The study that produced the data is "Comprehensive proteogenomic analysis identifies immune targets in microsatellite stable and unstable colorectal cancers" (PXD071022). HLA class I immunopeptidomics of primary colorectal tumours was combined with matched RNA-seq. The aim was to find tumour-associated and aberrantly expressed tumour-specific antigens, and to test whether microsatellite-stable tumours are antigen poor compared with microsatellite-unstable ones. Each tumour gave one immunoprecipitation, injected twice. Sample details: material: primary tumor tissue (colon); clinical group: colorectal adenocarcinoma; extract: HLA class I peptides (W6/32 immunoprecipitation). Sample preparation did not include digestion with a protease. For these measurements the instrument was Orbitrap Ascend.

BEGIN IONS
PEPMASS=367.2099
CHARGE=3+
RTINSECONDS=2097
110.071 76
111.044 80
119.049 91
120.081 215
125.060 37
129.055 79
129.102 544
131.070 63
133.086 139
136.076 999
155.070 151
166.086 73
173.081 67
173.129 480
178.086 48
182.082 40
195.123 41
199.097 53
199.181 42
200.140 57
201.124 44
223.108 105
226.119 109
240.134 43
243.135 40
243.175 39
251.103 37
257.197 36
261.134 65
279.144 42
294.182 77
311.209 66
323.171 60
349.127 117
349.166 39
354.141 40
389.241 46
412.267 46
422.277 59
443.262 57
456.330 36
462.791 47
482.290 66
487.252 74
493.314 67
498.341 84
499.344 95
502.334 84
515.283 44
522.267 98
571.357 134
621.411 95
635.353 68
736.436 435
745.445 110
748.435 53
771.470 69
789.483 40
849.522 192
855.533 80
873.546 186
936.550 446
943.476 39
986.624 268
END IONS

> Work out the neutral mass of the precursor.
1098.608 Da = 3 × (m/z − 1.00728).

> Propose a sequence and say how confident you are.
* YSIDKAKKF | very strong, 99%

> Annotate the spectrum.
immonium F	120.081
immonium Y	136.076
y1	166.086
a2	223.108
b2	251.103
y2	294.182
y5(2+)	311.209
y3	422.277
int(DKAK)	443.262
int(KAKK)	456.330
y4	493.314
y5	621.411
y6	736.436
y7	849.522
y8	936.550

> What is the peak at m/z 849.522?
The peak at m/z 849.522 comes from y7, that is, the last 7 residues (IDKAKKF), charge 1+.

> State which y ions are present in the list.
y1, y2, y3, y4, y5, y6, y7 and y8.